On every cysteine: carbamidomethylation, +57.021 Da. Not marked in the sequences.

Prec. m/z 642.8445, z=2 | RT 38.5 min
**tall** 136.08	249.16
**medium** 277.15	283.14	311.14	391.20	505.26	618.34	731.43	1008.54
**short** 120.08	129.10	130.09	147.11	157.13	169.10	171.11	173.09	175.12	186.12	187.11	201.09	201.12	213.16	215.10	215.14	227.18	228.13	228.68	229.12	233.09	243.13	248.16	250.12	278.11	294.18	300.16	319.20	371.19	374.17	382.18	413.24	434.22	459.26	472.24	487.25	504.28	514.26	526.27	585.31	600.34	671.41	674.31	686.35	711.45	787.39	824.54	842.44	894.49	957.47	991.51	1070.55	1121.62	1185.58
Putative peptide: YINYLLADATK [very high]
Modifications: none | Monoisotopic mass: 1283.6762 Da | Matched intensity: 69% | Order not shown by the fragments: none
Peak labels:
| m/z | ion |
|---|---|
| 129.10 | y1-H2O |
| 130.09 | y1-NH3 |
| 136.08 | imm Y |
| 147.11 | y1 |
| 173.09 | int AT |
| 227.18 | int LL |
| 228.13 | int IN |
| 248.16 | y2 |
| 249.16 | a2 |
| 250.12 | int NY-CO |
| 277.15 | b2 |
| 278.11 | int NY |
| 300.16 | int LAD |
| 319.20 | y3 |
| 371.19 | int LADA |
| 374.17 | b3-NH3 |
| 391.20 | b3 |
| 413.24 | int LLAD |
| 434.22 | y4 |
| 487.25 | y5-H2O |
| 504.28 | int INYL |
| 505.26 | y5 |
| 600.34 | y6-H2O |
| 618.34 | y6 |
| 731.43 | y7 |
| 894.49 | y8 |
| 991.51 | y9-NH3 |
| 1008.54 | y9 |
| 1121.62 | y10 |

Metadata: Digestion of the proteins employed trypsin. Instrument: Q Exactive HF, HCD.